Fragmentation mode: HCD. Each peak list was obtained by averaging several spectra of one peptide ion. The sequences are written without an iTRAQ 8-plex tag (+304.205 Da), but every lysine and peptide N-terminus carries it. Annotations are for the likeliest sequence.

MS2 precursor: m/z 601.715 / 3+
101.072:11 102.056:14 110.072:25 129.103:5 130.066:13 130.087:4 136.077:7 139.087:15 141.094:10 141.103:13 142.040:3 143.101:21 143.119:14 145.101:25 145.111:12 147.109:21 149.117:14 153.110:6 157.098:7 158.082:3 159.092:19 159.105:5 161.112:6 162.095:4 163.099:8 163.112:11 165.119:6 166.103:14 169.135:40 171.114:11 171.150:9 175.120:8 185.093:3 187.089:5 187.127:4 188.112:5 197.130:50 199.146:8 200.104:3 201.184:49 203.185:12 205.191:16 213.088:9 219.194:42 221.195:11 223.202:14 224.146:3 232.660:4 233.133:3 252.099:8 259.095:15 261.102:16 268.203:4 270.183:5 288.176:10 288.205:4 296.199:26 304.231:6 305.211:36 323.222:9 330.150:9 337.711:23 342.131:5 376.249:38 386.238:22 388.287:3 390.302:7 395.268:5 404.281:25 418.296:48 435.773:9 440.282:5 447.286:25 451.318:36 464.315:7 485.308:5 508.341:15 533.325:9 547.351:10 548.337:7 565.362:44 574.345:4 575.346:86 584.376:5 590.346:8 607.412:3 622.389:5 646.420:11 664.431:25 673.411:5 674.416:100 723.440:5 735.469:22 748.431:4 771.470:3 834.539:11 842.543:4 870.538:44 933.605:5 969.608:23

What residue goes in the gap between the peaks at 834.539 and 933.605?
Between the peaks lies a gap of 99.066, matching valine (V), for which the residue mass is 99.068.

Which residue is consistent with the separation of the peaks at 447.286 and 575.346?
For a gap of 128.060, the match is glutamine (Q), with residue mass 128.059.

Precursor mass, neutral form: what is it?
Mass (neutral) 1802.123 Da, computed as (m/z − 1.00728) × 3.

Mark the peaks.
451.32 [y_1+ +K], 565.36 [y_2+ +N], 664.43 [y_3+ +V], 735.47 [y_4+ +A], 834.54 [y_5+ +V], 933.61 [y_6+ +V], 376.25 [b_1+ +A], 447.29 [b_2+ +A], 575.35 [b_3+ +Q], 674.42 [b_4+ +V], 771.47 [b_5+ +P], 870.54 [b_6+ +V], 969.61 [b_7+ +V], 548.34 [y_2-NH3+], 646.42 [y_3-H2O+], 547.35 [a_3+], 842.54 [a_6+], 270.18 [internal VVA], 296.20 [internal VPV], 395.27 [internal VPVV], 101.07 [imm Q], 305.21 [tag ion]

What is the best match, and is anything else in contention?
AAQVPVVVAVNK (prob. 99%)

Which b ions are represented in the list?
b1, b2, b3, b4, b5, b6 and b7.

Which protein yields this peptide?
Translation initiation factor IF-2 (infB, P0A705), residues 488 to 499.

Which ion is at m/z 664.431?
m/z 664.431, ion y_3+, the last 3 residues (VNK), charge 1+.